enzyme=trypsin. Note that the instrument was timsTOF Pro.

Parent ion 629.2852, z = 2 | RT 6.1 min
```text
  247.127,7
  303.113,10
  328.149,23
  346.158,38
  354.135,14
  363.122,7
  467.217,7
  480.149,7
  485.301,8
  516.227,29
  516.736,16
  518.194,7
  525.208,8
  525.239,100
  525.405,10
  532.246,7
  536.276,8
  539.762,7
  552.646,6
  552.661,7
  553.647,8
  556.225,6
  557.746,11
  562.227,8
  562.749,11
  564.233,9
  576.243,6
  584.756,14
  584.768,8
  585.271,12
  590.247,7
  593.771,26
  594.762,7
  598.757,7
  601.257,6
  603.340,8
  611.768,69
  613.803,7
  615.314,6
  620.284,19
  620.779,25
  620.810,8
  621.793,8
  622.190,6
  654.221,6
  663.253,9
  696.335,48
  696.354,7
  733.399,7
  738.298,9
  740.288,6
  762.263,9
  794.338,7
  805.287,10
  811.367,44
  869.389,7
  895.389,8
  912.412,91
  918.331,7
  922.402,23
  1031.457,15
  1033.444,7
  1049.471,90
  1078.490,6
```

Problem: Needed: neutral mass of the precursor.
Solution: With 1.00728 as the proton mass, (m/z − 1.00728) × 2 = 1256.556 Da.

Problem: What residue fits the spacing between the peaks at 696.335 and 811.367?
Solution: The two peaks differ by 115.032; this matches aspartate (D), residue mass 115.027.

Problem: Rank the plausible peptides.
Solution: {"AHHTDC[+57.0215]TFIR": "confident"}

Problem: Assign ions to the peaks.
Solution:
  525.239 y8^2+
  912.412 y7
  1049.471 y8
  696.335 y5
  811.367 y6
  346.158 b3
  593.771 y9^2+
  328.149 b3-H2O
  620.284 prec-H2O^2+
  1031.457 y8-H2O
  354.135 internal HTD
  585.271 y9-H2O^2+ isotope
  584.768 y9-H2O^2+
  562.227 b5
  895.389 y7-NH3
  794.338 y6-NH3

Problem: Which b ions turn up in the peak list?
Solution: b3 and b5.

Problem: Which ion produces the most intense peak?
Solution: Peak m/z 525.239 -> y8^2+: the last 8 residues (HTDCTFIR), charge 2+.